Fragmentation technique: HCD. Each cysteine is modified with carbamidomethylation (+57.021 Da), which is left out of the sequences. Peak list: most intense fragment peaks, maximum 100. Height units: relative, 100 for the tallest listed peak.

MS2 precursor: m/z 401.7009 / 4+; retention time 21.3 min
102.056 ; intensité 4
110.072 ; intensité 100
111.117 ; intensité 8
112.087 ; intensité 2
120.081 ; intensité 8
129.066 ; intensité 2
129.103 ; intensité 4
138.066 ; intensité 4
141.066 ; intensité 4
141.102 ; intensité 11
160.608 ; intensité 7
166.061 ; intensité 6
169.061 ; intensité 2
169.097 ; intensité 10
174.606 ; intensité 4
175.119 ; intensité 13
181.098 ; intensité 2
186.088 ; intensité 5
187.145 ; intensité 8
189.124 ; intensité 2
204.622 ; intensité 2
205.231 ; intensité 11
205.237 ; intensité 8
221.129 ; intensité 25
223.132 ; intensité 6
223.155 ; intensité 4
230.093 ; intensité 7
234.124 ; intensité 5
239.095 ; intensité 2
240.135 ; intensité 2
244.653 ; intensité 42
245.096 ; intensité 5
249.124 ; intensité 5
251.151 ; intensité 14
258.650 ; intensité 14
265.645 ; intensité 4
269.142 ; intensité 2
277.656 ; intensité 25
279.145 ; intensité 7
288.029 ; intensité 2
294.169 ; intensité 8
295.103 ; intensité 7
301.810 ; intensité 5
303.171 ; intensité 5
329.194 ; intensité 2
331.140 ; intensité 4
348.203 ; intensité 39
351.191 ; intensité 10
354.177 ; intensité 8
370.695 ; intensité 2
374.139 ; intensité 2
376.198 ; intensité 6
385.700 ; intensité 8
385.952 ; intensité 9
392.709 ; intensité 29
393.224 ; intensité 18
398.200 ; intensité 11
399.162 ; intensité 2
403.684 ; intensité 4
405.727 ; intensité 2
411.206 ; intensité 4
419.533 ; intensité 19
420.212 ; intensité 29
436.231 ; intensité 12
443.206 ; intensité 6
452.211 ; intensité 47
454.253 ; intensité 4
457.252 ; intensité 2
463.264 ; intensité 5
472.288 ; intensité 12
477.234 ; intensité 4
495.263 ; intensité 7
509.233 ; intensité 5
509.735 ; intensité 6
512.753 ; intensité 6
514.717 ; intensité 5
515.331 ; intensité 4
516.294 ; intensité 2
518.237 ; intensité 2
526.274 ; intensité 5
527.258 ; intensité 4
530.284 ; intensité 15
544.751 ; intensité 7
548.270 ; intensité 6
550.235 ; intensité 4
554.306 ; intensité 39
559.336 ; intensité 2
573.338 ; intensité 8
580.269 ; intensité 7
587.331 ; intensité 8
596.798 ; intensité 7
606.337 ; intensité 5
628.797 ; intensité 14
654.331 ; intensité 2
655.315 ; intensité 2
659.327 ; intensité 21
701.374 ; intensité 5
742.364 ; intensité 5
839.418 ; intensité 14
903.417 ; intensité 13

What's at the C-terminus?
Arginine, i.e. R.

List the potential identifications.
* PLHPAANPM(ox)EHFAR (very strong)

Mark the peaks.
102.056 immonium E, 110.072 immonium H, 112.087 immonium R-NH3, 120.081 immonium F, 141.102 int PA-CO, 169.097 int PA, 174.606 b3++, 175.119 y1, 186.088 int AN, 223.132 b4++, 223.155 int LH-CO, 240.135 int PAA, 245.096 int PM(ox), 251.151 int LH, 258.650 b5++, 265.645 y4++, 294.169 b6++, 301.810 y7+++, 348.203 b3, 351.191 b7++, 354.177 int PAAN, 374.139 int PM(ox)E, 376.198 y3-NH3, 385.700 precursor-CH4SO++++, 385.952 precursor-CH4SO++++ isotope, 393.224 y3, 403.684 y6++, 419.533 y11+++, 420.212 y7-CH4SO++, 443.206 y7-H2O++, 452.211 y7++, 477.234 y8-CH4SO++, 509.233 y8++, 509.735 y8++ isotope, 512.753 y9-CH4SO++, 516.294 b5, 530.284 y4, 544.751 y9++, 548.270 y10-CH4SO++, 559.336 a6, 580.269 y10++, 587.331 b6, 596.798 y11-CH4SO++, 628.797 y11++, 659.327 y5, 701.374 b7, 742.364 y6-CH4SO, 839.418 y7-CH4SO, 903.417 y7

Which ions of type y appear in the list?
y1, y3, y4, y5, y6, y7, y8, y9, y10 and y11.

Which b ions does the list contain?
b3, b4, b5, b6 and b7.

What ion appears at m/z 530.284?
m/z 530.284 corresponds to y4, i.e. the last 4 residues (HFAR), charge 1+.